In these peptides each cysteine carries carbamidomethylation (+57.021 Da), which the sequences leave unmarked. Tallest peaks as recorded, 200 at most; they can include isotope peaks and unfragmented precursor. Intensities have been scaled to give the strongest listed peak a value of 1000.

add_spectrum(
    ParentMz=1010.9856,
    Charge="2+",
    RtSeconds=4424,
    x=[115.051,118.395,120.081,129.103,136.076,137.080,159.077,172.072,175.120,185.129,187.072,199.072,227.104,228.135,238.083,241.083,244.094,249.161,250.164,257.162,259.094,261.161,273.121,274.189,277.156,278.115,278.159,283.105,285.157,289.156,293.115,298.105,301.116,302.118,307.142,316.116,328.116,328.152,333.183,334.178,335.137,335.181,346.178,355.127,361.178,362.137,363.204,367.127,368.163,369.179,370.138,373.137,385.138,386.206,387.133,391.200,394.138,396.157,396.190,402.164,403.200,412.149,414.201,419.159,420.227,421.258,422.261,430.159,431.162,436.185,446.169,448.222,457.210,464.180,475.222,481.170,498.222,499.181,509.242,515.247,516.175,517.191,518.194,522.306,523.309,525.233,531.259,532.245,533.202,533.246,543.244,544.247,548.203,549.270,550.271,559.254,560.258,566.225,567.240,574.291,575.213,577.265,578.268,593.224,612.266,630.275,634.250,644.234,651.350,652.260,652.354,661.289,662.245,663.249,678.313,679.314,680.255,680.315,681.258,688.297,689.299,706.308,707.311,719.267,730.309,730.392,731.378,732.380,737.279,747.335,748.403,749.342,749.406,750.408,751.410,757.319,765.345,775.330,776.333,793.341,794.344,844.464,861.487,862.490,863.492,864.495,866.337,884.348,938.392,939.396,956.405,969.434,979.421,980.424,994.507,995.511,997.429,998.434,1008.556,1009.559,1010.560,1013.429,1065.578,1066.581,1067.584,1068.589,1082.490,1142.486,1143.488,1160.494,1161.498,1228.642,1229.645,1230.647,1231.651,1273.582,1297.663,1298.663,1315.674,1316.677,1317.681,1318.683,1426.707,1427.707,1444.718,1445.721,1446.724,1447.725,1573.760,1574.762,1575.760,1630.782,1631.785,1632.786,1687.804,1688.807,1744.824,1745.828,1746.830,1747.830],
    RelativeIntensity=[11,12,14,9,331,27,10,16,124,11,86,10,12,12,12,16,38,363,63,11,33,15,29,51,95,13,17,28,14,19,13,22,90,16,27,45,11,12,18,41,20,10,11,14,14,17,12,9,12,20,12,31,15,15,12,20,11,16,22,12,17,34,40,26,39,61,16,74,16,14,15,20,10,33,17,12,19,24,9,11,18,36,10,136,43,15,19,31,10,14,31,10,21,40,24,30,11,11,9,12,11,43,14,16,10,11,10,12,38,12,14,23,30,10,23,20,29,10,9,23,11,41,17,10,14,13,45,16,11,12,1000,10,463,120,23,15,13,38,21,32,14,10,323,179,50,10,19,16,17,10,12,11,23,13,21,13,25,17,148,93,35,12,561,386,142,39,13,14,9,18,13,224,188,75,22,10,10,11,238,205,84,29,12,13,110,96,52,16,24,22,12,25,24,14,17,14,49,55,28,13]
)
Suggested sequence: YLGGGEESYGFLPETFVR
Reliability: very high
Mods: none
Formula: C94H133N21O29
Calculated mass: 2019.9578 Da
Backbone bonds with an ion: 16 of 17
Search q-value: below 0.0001
Neutral mass: 2019.957 Da
Residues the ladder does not order: Y1-L2
Identified fragments:
mz,ion
175.120,y1
274.189,y2
421.258,y3
522.306,y4
651.350,y5
748.403,y6
861.487,y7
1008.556,y8
1065.578,y9
1228.642,y10
1315.674,y11
1444.718,y12
1573.760,y13
1630.782,y14
1687.804,y15
1744.824,y16
277.156,b2
334.178,b3
391.200,b4
448.222,b5
577.265,b6
706.308,b7
793.341,b8
956.405,b9
1013.429,b10
1160.494,b11
1273.582,b12
257.162,y2-NH3
730.392,y6-H2O
731.378,y6-NH3
844.464,y7-NH3
1297.663,y11-H2O
1426.707,y12-H2O
559.254,b6-H2O
688.297,b7-H2O
775.330,b8-H2O
938.392,b9-H2O
1142.486,b11-H2O
249.161,a2
363.204,a4
420.227,a5
549.270,a6
678.313,a7
765.345,a8
115.051,int. GG
159.077,int. GE-CO
172.072,int. GGG
187.072,int. GE
227.104,int. PE
228.135,int. LGG
241.083,int. EE-H2O
244.094,int. GGE
259.094,int. EE
261.161,int. FL
285.157,int. LGGG
298.105,int. GEE-H2O
301.116,int. GGGE
316.116,int. GEE
328.152,int. PET
368.163,int. YGF
373.137,int. GGEE
475.222,int. PETF
574.291,int. PETFV
120.081,imm. F
136.076,imm. Y
137.080,imm. Y iso1
250.164,a2 iso1
278.159,b2 iso1
302.118,int. GGGE iso1
335.181,b3 iso1
422.261,y3 iso1
523.309,y4 iso1
550.271,a6 iso1
560.258,b6-H2O iso1
578.268,b6 iso1
652.354,y5 iso1
679.314,a7 iso1
680.315,a7 iso2
689.299,b7-H2O iso1
707.311,b7 iso1
732.380,y6-NH3 iso1
749.406,y6 iso1
750.408,y6 iso2
751.410,y6 iso3
776.333,b8-H2O iso1
794.344,b8 iso1
862.490,y7 iso1
863.492,y7 iso2
864.495,y7 iso3
939.396,b9-H2O iso1
1009.559,y8 iso1
1010.560,y8 iso2
1066.581,y9 iso1
1067.584,y9 iso2
1068.589,y9 iso3
1143.488,b11-H2O iso1
1161.498,b11 iso1
1229.645,y10 iso1
1230.647,y10 iso2
1231.651,y10 iso3
1298.663,y11-H2O iso1
1316.677,y11 iso1
1317.681,y11 iso2
1318.683,y11 iso3
1427.707,y12-H2O iso1
1445.721,y12 iso1
1446.724,y12 iso2
1447.725,y12 iso3
1574.762,y13 iso1
1575.760,y13 iso2
1631.785,y14 iso1
1632.786,y14 iso2
1688.807,y15 iso1
1745.828,y16 iso1
1746.830,y16 iso2
1747.830,y16 iso3

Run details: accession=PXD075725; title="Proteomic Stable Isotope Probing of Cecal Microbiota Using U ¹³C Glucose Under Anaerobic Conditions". Sample details: organism: mouse cecal microbiota; treatment: 100% U-13C glucose labelling; medium: deoxygenated M9 medium with 0.3 g/L sodium thioglycolate; setting: anaerobic incubation. Digested with trypsin. Instrument used: Orbitrap Fusion Lumos. Fragmentation used: HCD.